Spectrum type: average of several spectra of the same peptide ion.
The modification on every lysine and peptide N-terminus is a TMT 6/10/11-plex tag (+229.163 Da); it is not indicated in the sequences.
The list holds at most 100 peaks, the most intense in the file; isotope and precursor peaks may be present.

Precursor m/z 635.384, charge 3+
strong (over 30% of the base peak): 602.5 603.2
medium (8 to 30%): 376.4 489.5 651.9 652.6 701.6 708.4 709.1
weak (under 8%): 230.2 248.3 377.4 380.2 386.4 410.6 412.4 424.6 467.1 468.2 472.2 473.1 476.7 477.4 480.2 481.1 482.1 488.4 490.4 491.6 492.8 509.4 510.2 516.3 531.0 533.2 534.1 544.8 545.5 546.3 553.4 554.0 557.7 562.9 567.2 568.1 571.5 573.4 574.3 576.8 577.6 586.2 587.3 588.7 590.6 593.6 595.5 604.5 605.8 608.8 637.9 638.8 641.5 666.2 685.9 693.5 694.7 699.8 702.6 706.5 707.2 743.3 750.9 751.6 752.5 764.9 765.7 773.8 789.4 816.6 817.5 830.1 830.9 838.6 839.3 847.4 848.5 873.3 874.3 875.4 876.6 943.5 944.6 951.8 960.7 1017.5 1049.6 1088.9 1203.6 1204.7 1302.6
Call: RAEGGFLGADVILK (99%)
Modifications: only the fixed ones; Calculated monoisotopic mass: 1903.1297 Da; Share of listed intensity explained: 64%; Backbone bonds with an ion: 9 of 13; Order not shown by the fragments: R1-G5
What each peak is: 376.4: y1 | 377.4: y1 M+1 | 481.1: b7 2+ | 489.5: y2 | 490.4: y2 M+1 | 509.4: b8 2+ | 544.8: b9 2+ | 602.5: y3 | 603.2: y9 2+ | 651.9: b11 2+ | 701.6: y4 | 702.6: y4 M+1 | 708.4: b12 2+ | 764.9: b13 2+ | 816.6: y5 | 817.5: y5 M+1 | 847.4: b6 | 848.5: b6 M+1 | 1203.6: b10 | 1204.7: b10 M+1

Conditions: The analysed material came from Zea mays. Method used for fragmentation: CID. Fragment m/z values are accurate only to about 0.5.